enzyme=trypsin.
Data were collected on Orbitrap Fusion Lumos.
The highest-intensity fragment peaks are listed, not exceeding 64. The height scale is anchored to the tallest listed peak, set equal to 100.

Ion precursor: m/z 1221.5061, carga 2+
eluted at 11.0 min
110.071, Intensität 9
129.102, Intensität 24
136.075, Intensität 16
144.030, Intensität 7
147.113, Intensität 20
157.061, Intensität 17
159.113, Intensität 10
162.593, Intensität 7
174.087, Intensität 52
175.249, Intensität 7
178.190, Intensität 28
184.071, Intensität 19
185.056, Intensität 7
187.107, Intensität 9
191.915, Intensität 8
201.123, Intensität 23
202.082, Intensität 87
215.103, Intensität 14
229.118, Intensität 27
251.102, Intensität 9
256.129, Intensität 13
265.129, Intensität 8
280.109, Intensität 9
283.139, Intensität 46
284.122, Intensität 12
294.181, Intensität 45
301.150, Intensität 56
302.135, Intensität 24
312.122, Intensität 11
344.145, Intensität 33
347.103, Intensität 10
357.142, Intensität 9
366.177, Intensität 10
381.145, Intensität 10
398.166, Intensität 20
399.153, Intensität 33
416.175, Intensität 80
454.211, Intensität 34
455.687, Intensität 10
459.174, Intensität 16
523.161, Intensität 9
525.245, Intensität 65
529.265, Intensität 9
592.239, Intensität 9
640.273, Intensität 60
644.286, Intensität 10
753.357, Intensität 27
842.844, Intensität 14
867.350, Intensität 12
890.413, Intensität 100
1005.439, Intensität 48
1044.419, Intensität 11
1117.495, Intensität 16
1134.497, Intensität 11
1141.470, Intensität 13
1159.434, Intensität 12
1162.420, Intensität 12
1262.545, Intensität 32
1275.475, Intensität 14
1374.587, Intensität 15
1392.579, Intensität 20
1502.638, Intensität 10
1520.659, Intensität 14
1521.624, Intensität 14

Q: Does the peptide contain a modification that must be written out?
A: Yes, carbamidomethylation on C18.

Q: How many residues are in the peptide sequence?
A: Number of residues: 20.

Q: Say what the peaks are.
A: 147.113 (y1); 294.181 (y2); 454.211 (y3); 525.245 (y4); 640.273 (y5); 753.357 (y6); 890.413 (y7); 1005.439 (y8); 1262.545 (y10); 202.082 (b2); 301.150 (b3); 416.175 (b4); 529.265 (b5); 644.286 (b6); 129.102 (y1-H2O); 184.071 (b2-H2O); 185.056 (b2-NH3); 283.139 (b3-H2O); 284.122 (b3-NH3); 398.166 (b4-H2O); 399.153 (b4-NH3); 174.087 (a2); 159.113 (internal SV-CO); 187.107 (internal SV); 201.123 (internal DL-CO); 215.103 (internal VD); 229.118 (internal DL); 302.135 (internal SVD); 344.145 (internal DLD); 347.103 (internal DAC(cam)); 366.177 (internal DHL); 459.174 (internal DLDD); 110.071 (immonium H); 136.075 (immonium Y)

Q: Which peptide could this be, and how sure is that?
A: NSVDLDDYEEEQDHLDAC(cam)FK
Confidence: 99%
Other possibilities: n/a

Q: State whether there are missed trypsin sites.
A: Zero.

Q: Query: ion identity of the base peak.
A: At m/z 890.413: y7, corresponding to the last 7 residues (HLDACFK), charge 1+.

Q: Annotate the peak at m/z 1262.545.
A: m/z 1262.545, ion y10, the last 10 residues (EQDHLDACFK), charge 1+.

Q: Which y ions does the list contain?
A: y1, y2, y3, y4, y5, y6, y7, y8 and y10.